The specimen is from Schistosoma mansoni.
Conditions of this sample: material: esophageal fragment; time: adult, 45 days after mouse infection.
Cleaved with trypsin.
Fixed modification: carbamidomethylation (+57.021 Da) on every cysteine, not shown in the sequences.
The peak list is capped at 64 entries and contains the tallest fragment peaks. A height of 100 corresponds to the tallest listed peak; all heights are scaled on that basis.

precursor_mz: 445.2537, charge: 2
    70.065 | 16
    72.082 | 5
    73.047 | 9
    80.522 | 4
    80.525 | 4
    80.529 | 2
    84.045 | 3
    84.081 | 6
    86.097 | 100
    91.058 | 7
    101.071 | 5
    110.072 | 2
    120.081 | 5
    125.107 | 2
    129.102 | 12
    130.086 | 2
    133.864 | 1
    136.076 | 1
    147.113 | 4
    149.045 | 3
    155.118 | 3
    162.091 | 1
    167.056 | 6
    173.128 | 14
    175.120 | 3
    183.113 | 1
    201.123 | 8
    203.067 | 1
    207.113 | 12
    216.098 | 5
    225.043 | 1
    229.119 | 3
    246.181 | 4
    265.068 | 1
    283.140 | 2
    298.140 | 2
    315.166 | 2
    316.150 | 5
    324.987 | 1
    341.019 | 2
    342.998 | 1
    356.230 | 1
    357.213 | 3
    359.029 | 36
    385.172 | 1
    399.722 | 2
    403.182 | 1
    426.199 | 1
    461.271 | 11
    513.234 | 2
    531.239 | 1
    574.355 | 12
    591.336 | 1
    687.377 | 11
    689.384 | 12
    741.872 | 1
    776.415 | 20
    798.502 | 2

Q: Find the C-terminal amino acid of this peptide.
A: Lysine (K)

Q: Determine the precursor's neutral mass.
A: 888.493 Da, where the mass equals 2 times (m/z − 1.00728).

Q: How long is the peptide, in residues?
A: It has 8 residues.

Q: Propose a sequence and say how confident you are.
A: LSDLSQVK
Confidence: confident, 99%

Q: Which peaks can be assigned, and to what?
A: 72.08 is imm(V) | 84.05 is imm(Q-17) | 84.08 is imm(K-17) | 86.10 is imm(L/I) | 101.07 is imm(Q) | 129.10 is y_1-18 | 130.09 is y_1-17 | 147.11 is y_1 | 173.13 is a_2 | 183.11 is b_2-18 | 201.12 is b_2 | 203.07 is int SD | 216.10 is int SQ | 229.12 is int DL | 246.18 is y_2 | 298.14 is b_3-18 | 315.17 is int SQV | 316.15 is b_3 | 356.23 is y_3-18 | 357.21 is y_3-17 | 403.18 is int SDLS | 461.27 is y_4 | 574.36 is y_5 | 689.38 is y_6 | 776.42 is y_7

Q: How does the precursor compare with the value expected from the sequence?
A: +1.3 ppm, based on a calculated m/z of 445.2531.

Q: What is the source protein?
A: Glycine cleavage system H protein (A0A3Q0KRX6), residues 130 to 137.

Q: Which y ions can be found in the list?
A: y1, y2, y4, y5, y6 and y7.

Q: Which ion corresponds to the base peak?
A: The peak at m/z 86.097 is imm(L/I): the immonium ion of leucine or isoleucine.